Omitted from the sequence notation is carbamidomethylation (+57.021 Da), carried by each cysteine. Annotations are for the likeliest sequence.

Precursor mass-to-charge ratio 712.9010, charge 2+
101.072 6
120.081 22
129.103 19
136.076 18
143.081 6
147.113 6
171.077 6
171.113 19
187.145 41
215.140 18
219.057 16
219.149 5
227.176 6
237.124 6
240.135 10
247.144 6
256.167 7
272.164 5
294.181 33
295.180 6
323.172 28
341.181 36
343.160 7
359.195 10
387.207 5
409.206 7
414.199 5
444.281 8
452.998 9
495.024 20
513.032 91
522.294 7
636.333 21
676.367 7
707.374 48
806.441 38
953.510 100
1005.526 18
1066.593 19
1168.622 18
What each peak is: y1 147.113; y2 294.181; y3 409.206; y4 522.294; y5 636.333; y6 707.374; y7 806.441; y8 953.510; y9 1066.593; b2 171.113; b4 359.195; y1-H2O 129.103; b3-H2O 240.135; b4-H2O 341.181; int. TI-CO 187.145; int. TI 215.140; int. FV-CO 219.149; int. FV 247.144; int. NLD 343.160; int. ANLD 414.199; imm. F 120.081
Ranking:
1. LGSTIFVANLDFK: good
Formula: C67H105N15O19; Error: +11.5 ppm; Share of listed intensity explained: 62%; Bonds covered: 10 of 12; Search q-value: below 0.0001; From protein: Myelin expression factor 2 (Myef2, Q8C854); Residues: 222-234; Measured neutral mass: 1423.787 Da; Order not fixed by the main ion series: L1-G2, S3-T4

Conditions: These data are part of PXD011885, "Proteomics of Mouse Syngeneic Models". Taxonomy: Mus musculus. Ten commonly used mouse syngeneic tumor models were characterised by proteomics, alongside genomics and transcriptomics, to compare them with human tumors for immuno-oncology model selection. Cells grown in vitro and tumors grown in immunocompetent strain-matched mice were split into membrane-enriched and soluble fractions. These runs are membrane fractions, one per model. Sample conditions: strain: A20; tumor type: B cell lymphoma; extract: membrane-enriched fraction. For digestion, trypsin was used. Instrument and fragmentation method: Q Exactive, HCD.